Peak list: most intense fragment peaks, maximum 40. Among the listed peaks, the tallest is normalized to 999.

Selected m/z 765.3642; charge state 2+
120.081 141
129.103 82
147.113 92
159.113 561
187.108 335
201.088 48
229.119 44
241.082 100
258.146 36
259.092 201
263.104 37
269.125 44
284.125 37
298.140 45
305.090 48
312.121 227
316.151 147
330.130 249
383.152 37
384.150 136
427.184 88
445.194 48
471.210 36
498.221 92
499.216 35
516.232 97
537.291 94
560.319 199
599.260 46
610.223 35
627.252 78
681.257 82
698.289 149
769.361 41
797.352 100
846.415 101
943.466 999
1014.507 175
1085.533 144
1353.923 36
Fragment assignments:
| m/z | ion |
|---|---|
| 147.113 | y1 |
| 560.319 | y5 |
| 846.415 | y8 |
| 943.466 | y9 |
| 1014.507 | y10 |
| 1085.533 | y11 |
| 187.108 | b2 |
| 316.151 | b3 |
| 445.194 | b4 |
| 516.232 | b5 |
| 129.103 | y1-18 |
| 298.140 | b3-18 |
| 427.184 | b4-18 |
| 498.221 | b5-18 |
| 159.113 | a2 |
| 201.088 | internal-EA |
| 229.119 | internal-VE |
| 241.082 | internal-EE-18 |
| 259.092 | internal-EE |
| 269.125 | internal-PGN |
| 312.121 | internal-EEA-18 |
| 330.130 | internal-EEA |
| 384.150 | internal-PGND |
| 627.252 | internal-PGNDGW |
Proposed sequence: SVEEAAPGNDGWAVK
Certainty: secure, 99%
Formula: C66H100N18O24
Mass error: -1.3 ppm
Matched intensity: 81%
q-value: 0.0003
Neutral mass: 1528.714 Da
Stretches of unproven order: S1-V2, G8-D10, G11-V14

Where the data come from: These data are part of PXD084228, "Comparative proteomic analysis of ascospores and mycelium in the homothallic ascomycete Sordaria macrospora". Material from Sordaria macrospora was analysed. Experimental condition: genotype: wild type; medium: SWG medium. Protease: trypsin. Spectra were recorded on Q Exactive HF using HCD fragmentation.